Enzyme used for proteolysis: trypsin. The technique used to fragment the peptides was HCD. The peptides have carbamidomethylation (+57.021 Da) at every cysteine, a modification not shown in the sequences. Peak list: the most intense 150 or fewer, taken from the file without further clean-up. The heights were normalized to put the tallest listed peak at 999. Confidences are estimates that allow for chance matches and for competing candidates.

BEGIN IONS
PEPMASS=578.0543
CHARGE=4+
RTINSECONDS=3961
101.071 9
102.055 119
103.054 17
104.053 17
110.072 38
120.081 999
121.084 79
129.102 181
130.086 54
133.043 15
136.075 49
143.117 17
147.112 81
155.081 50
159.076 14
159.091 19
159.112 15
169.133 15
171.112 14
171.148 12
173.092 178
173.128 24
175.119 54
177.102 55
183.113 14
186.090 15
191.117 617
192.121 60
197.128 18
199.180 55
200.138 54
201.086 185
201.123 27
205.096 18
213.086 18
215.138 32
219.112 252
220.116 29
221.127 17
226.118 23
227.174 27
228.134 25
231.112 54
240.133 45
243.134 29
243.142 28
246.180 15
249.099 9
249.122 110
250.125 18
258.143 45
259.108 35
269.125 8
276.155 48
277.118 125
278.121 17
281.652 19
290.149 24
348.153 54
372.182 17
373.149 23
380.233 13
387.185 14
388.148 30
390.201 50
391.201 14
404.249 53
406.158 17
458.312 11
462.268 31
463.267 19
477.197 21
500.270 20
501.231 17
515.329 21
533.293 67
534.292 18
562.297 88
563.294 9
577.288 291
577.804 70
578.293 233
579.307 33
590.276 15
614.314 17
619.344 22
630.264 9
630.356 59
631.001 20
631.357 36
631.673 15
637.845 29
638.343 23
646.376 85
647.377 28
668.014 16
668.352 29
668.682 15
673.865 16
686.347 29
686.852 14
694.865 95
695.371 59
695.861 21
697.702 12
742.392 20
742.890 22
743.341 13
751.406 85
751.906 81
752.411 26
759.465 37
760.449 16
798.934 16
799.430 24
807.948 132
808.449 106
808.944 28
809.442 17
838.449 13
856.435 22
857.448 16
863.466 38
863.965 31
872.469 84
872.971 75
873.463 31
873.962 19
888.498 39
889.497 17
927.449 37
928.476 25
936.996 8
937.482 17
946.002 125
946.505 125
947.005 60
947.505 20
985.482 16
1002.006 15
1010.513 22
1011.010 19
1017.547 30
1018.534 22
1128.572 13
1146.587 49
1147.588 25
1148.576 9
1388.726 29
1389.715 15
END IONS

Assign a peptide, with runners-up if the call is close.
AFAEFELINKEEELLEKEK (prob. 99%)

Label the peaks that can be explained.
immonium F 120.081, a2 191.117, b2 219.112, int AE 201.086, y1-H2O 129.102, int AE-CO 173.092, y13²⁺ 807.948, int EF 277.118, y15²⁺ iso1 946.505, y15²⁺ 946.002, immonium E 102.055, int EF-CO 249.122, y13²⁺ iso1 808.449, y11²⁺ 694.865, y5 646.376, y12²⁺ 751.406, y14²⁺ 872.469, y12²⁺ iso1 751.906, y1 147.112, immonium F iso1 121.084, y14²⁺ iso1 872.971, y4 533.293, a2 iso1 192.121, y15²⁺ iso2 947.005, y11²⁺ iso1 695.371, int LI-CO 199.180, int IN-CO 200.138, y1-NH3 130.086, int FAE 348.153, y3 404.249, int FEL 390.201, y9 1146.587, y2 276.155, y2-H2O 258.143, y7 888.498, y14-H2O²⁺ 863.466, y6 759.465, int EF-H2O 259.108, int EL-CO 215.138, y14-H2O²⁺ iso1 863.965, int EFE-H2O 388.148, y8 1017.547, b2 iso1 220.116, y11-NH3²⁺ 686.347, y11 1388.726, int EL 243.134, y10²⁺ 637.845, y13²⁺ iso2 808.944, y5 iso1 647.377, int LI 227.174, y12²⁺ iso2 752.411, y9 iso1 1147.588, int IN 228.134, y13-NH3²⁺ 799.430, b3 290.149, y10²⁺ iso1 638.343, y12-NH3²⁺ 742.890, int AEFE 477.197, y15³⁺ 631.001, y15²⁺ iso3 947.505, y8-H2O²⁺ 500.270, y4 iso1 534.292, int EF-CO iso1 250.125, int EFE 406.158, int EF iso1 278.121, y7 iso1 889.497, y15-NH3²⁺ 937.482, int NKEE 501.231, y13²⁺ iso3 809.442, y16-NH3²⁺ 1002.006, int FEL iso1 391.201, int KEE 387.185, y11-NH3²⁺ iso1 686.852, y6²⁺ 380.233, y9-H2O 1128.572, y17³⁺ 697.702, y15-H2O²⁺ 936.996

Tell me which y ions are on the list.
y1, y2, y3, y4, y5, y6, y7, y8, y9, y10, y11, y12, y13, y14, y15 and y17.